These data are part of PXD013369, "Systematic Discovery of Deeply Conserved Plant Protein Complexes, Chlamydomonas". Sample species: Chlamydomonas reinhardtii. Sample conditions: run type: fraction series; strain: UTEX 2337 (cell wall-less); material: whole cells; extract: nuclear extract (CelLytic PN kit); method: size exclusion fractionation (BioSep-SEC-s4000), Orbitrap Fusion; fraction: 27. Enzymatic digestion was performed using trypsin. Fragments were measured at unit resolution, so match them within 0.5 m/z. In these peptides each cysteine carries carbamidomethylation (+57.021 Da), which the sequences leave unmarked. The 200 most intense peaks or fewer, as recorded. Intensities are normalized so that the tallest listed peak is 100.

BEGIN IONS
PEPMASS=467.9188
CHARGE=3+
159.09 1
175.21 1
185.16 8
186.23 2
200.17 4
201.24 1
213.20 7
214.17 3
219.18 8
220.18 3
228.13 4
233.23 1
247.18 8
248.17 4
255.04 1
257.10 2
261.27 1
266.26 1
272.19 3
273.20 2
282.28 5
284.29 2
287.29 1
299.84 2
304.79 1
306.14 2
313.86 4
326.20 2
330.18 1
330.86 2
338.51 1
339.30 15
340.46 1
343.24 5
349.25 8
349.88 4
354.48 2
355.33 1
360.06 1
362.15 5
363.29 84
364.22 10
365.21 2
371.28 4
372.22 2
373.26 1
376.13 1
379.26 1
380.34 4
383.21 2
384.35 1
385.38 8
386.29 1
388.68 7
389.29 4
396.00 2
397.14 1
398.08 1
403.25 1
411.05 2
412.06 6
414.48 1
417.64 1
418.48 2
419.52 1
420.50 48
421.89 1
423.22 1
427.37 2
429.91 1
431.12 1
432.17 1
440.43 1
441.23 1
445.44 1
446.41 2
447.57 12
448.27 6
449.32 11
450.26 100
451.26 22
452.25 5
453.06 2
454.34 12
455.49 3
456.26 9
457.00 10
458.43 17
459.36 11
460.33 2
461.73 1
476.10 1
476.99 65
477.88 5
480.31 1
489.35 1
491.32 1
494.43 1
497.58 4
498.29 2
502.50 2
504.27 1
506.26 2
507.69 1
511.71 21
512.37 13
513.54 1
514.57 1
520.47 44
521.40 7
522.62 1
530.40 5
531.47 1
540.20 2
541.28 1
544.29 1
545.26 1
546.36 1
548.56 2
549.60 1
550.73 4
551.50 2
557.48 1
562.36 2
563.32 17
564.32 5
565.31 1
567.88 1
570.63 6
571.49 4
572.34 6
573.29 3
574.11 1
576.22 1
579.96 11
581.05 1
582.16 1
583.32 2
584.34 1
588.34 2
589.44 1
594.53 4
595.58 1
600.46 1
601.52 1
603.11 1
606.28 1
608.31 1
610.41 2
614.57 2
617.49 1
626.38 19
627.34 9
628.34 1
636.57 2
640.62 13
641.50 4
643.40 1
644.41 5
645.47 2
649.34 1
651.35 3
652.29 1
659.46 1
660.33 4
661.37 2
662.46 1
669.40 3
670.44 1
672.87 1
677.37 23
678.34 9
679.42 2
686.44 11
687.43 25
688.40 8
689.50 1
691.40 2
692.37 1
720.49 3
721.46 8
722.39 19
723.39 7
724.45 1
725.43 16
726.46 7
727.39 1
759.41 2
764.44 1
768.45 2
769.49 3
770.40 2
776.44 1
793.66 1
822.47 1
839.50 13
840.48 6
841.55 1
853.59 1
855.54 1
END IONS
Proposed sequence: WRPSVVNISGMR
Estimated probability: 99%
Modifications: none; Chemical formula: C61H100N20O16S; Theoretical neutral mass: 1400.7347 Da; Precursor mass error: -0.1 ppm; Share of listed intensity explained: 46%; Bonds covered: 6 of 11; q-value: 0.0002; Protein: PDZ domain-containing protein (CHLRE_14g630550v5, A0A2K3CYQ2); Protein positions: 500-511; Protein's organism: Chlamydomonas reinhardtii
Assignments: y4 450.26 | y5 563.32 | y6 677.37 | y6(2+) 339.30 | b2 343.24 | b5 626.38 | b6 725.43 | b7 839.50 | b7(2+) 420.50 | b8(2+) 476.99 | b9(2+) 520.47 | y3 or b6(2+) 363.29 | y4 13C 451.26 | y5 13C 564.32 | b5 13C 627.34 | y6 13C 678.34 | b6 13C 726.46 | b7 13C 840.48